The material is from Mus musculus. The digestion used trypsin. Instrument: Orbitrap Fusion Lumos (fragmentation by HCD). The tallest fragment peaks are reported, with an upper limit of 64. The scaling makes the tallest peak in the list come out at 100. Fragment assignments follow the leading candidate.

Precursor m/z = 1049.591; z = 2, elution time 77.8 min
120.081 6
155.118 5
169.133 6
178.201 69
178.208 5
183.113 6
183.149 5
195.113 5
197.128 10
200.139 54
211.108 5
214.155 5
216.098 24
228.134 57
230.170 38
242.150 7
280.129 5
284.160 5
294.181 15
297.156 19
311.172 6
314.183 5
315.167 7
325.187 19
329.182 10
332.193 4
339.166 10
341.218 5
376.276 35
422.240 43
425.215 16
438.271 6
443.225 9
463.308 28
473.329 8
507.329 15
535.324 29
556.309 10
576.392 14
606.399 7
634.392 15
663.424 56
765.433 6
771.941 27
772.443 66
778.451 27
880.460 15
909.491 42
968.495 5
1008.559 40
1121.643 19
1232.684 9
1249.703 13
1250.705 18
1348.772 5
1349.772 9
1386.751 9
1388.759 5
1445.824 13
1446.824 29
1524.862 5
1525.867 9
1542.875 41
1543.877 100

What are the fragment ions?
376.28 -> y1 +K(+229.16), 463.31 -> y2 +S, 576.39 -> y3 +L, 663.42 -> y4 +S, 778.45 -> y5 +D, 909.49 -> y6 +M, 1008.56 -> y7 +V, 1121.64 -> y8 +I, 1249.70 -> y9 +Q, 1348.77 -> y10 +V, 1445.82 -> y11 +P, 1542.88 -> y12 +P, 771.94 -> y12^2+, 228.13 -> b2 +NL, 315.17 -> b3 +S, 443.23 -> b4 +Q, 556.31 -> b5 +L, 1232.68 -> y9-17, 1524.86 -> y12-18, 211.11 -> b2-17, 297.16 -> b3-18, 425.22 -> b4-18, 200.14 -> a2, 169.13 -> internal-PV-28, 195.11 -> internal-PP, 197.13 -> internal-PV, 214.16 -> internal-QL-28, 216.10 -> internal-SQ, 242.15 -> internal-QL, 294.18 -> internal-PPV, 311.17 -> internal-LSQ-18, 325.19 -> internal-PVQ, 329.18 -> internal-LSQ, 341.22 -> internal-VQI, 422.24 -> internal-PPVQ, 438.27 -> internal-PVQI, 535.32 -> internal-PPVQI, 634.39 -> internal-PPVQIV, 230.17 -> tag ion, 1250.71 -> y9 isotope, 1349.77 -> y10 isotope

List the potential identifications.
NLSQLPPVQIVMDSLSK(+229.16) (99%)

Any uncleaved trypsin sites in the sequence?
Count: 0.

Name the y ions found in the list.
y1, y2, y3, y4, y5, y6, y7, y8, y9, y10, y11 and y12.

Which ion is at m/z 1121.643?
The peak at m/z 1121.643 comes from y8, that is, the last 8 residues (IVMDSLSK), charge 1+.

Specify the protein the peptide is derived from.
Hydroxyacid-oxoacid transhydrogenase, mitochondrial (Adhfe1, Q8R0N6), residues 81 to 97.